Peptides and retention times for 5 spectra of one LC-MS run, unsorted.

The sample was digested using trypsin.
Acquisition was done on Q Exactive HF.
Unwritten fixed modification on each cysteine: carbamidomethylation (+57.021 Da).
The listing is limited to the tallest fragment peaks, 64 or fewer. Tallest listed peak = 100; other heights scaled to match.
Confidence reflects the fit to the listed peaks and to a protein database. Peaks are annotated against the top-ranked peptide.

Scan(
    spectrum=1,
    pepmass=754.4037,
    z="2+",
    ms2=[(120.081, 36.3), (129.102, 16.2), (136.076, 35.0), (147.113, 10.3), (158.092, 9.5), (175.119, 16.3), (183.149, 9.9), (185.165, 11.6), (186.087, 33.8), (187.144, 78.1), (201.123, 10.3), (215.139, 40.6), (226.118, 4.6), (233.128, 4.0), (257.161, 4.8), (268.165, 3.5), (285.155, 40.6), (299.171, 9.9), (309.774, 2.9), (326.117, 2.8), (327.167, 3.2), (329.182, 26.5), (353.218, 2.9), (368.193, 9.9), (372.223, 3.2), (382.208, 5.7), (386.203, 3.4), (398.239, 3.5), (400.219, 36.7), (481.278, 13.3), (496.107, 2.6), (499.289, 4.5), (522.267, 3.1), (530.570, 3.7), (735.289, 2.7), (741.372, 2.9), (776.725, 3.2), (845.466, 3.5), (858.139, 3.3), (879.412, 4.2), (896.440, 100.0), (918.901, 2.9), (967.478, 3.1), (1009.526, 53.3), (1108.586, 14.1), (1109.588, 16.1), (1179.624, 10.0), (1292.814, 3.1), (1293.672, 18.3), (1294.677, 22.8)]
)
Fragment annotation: 175.12 y1 +R | 896.44 y7 | 1009.53 y8 +I | 1108.59 y9 +V | 1179.62 y10 +A | 1293.67 y11 +N | 215.14 b2 +TI | 329.18 b3 +N | 400.22 b4 +A | 499.29 b5 +V | 158.09 y1-NH3 | 879.41 y7-NH3 | 382.21 b4-H2O | 481.28 b5-H2O | 187.14 a2 | 372.22 a4 | 186.09 int NA | 285.16 int NAV | 299.17 int INA | 398.24 int INAV | 120.08 imm(F) | 136.08 imm(Y) | 1109.59 y9 M+1 | 1294.68 y11 M+1
Candidate peptides:
1) TINAVIPYFGWAR (good, 90%)
RT (min): 73.0

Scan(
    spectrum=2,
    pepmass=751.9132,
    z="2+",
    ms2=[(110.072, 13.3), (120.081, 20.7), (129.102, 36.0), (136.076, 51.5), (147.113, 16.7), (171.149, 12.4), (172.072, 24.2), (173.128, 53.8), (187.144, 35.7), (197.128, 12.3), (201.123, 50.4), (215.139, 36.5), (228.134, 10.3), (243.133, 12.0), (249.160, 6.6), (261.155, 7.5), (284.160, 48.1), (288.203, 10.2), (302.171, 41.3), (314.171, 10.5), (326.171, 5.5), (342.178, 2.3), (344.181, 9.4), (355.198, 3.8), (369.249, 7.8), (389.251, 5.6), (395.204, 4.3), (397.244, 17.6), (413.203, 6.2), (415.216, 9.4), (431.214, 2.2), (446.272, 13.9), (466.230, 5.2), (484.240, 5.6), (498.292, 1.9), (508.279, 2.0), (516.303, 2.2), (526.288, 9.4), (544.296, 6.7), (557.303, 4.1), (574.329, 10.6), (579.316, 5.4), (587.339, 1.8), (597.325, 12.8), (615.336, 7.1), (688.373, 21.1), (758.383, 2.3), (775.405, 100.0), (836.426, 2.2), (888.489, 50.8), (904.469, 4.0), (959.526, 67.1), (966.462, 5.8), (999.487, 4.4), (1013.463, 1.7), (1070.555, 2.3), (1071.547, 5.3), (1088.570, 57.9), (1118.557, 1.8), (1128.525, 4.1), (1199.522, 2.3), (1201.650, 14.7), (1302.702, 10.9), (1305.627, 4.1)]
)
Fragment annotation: 288.20 y2 +IR | 389.25 y3 +T | 446.27 y4 +G | 574.33 y5 +Q | 688.37 y6 +N | 775.41 y7 +S | 888.49 y8 +I | 959.53 y9 +A | 1088.57 y10 +E | 1201.65 y11 +L | 1302.70 y12 +T | 201.12 b2 +SL | 302.17 b3 +T | 544.30 b5 +LE | 615.34 b6 +A | 557.30 y5-NH3 | 758.38 y7-NH3 | 1070.56 y10-H2O | 1071.55 y10-NH3 | 284.16 b3-H2O | 397.24 b4-H2O | 526.29 b5-H2O | 597.33 b6-H2O | 173.13 a2 | 516.30 a5 | 587.34 a6 | 187.14 int LT-CO | 197.13 int LT-H2O | 215.14 int LT | 243.13 int LE | 314.17 int LEA | 326.17 int TLE-H2O | 344.18 int TLE | 415.22 int TLEA
Candidate peptides:
1) SLTLEAISNQGTIR (firm, 99%)
RT (min): 44.3

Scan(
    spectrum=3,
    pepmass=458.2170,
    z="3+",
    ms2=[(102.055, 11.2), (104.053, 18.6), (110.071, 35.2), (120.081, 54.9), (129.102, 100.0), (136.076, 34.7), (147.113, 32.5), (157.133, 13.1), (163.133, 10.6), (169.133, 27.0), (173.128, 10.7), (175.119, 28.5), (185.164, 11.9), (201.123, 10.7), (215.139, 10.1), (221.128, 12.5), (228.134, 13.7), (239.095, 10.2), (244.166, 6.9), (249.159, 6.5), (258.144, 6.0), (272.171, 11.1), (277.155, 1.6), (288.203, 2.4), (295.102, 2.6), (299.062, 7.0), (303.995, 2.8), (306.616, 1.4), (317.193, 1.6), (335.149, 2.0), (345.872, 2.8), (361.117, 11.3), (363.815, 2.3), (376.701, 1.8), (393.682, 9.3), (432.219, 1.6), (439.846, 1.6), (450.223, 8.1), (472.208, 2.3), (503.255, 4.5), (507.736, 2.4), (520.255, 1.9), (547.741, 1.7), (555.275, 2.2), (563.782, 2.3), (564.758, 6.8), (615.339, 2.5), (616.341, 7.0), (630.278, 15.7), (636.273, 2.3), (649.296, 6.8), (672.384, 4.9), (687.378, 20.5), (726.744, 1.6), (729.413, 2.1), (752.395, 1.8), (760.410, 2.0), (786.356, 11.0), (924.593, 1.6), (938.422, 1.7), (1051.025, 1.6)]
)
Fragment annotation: 147.11 y1 +K | 520.26 y4 +NCV | 649.30 y5 +E | 786.36 y6 +H | 393.68 y6^2 | 450.22 y7^2 +I | 507.74 y8^2 +D | 564.76 y9^2 +N | 630.28 y10^2 +M | 129.10 y1-H2O | 361.12 int MND | 102.06 imm(E) | 104.05 imm(M) | 110.07 imm(H)
Candidate peptides:
1) IMNDIHENCVK (firm, 99%)
RT (min): 16.8

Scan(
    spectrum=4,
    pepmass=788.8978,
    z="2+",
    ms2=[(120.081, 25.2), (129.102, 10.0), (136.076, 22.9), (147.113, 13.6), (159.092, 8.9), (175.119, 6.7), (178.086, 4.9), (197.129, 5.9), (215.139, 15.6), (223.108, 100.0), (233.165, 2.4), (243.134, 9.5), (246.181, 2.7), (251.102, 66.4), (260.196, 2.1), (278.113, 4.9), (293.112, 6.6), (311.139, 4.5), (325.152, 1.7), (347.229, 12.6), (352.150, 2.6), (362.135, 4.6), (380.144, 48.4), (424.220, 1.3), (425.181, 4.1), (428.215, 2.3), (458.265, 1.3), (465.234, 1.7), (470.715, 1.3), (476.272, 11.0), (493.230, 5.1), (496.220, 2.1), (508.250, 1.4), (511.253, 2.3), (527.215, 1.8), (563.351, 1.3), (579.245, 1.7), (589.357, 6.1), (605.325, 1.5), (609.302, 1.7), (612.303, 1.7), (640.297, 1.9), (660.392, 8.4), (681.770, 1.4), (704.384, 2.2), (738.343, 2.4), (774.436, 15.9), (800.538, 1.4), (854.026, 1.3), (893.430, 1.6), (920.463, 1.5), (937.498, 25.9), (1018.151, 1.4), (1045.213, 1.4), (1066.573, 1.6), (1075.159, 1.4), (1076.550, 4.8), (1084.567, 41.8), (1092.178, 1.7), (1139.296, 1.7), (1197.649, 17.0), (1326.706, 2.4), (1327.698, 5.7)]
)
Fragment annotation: 147.11 y1 +K | 246.18 y2 +V | 347.23 y3 +T | 476.27 y4 +E | 589.36 y5 +L | 660.39 y6 +A | 774.44 y7 +N | 937.50 y8 +Y | 1084.57 y9 +F | 1197.65 y10 +I | 251.10 b2 +SY | 380.14 b3 +E | 493.23 b4 +I | 640.30 b5 +F | 129.10 y1-H2O | 458.27 y4-H2O | 920.46 y8-NH3 | 362.14 b3-H2O | 223.11 a2 | 352.15 a3 | 465.23 a4 | 612.30 a5 | 215.14 int EI-CO | 243.13 int EI | 278.11 int YN | 293.11 int YE | 311.14 int FY | 424.22 int IFY | 425.18 int FYN | 428.22 int NALE | 496.22 int FYNA | 120.08 imm(F) | 136.08 imm(Y)
Candidate peptides:
1) SYEIFYNALETVK (firm, 99%)
RT (min): 66.9

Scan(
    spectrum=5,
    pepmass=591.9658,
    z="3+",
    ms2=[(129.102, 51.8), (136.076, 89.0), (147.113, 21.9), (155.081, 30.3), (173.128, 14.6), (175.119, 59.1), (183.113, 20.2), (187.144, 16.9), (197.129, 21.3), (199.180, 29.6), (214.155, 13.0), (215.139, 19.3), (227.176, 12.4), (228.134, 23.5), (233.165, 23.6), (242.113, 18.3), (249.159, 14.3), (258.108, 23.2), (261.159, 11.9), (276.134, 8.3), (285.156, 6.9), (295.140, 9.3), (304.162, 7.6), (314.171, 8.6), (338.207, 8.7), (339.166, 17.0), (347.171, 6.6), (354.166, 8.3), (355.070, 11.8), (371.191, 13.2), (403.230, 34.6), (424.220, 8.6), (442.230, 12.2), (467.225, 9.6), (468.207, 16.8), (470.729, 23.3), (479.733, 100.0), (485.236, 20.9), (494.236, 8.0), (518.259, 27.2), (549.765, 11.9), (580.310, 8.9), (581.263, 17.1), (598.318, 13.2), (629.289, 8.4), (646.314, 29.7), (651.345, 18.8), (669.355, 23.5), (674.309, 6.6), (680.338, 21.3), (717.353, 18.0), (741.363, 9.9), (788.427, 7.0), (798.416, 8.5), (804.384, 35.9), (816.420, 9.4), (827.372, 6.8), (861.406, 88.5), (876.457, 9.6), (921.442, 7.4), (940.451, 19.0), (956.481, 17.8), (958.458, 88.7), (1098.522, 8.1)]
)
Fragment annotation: 175.12 y1 +R | 304.16 y2 +E | 403.23 y3 +V | 518.26 y4 +D | 646.31 y5 +Q | 717.35 y6 +A | 804.38 y7 +S | 861.41 y8 +G | 958.46 y9 +P | 479.73 y9^2 | 228.13 b2 +QV | 485.24 b4 +QE | 598.32 b5 +L | 669.36 b6 +A | 816.42 b7 +F | 629.29 y5-NH3 | 940.45 y9-H2O | 470.73 y9-H2O^2 | 339.17 b3-NH3 | 467.23 b4-H2O | 468.21 b4-NH3 | 580.31 b5-H2O | 651.35 b6-H2O | 798.42 b7-H2O | 788.43 a7 | 155.08 int PG | 242.11 int PGS | 258.11 int QE | 314.17 int ELA | 371.19 int QEL | 442.23 int QELA
Candidate peptides:
1) QVQELAFPGSAQDVER (firm, 99%)
RT (min): 42.6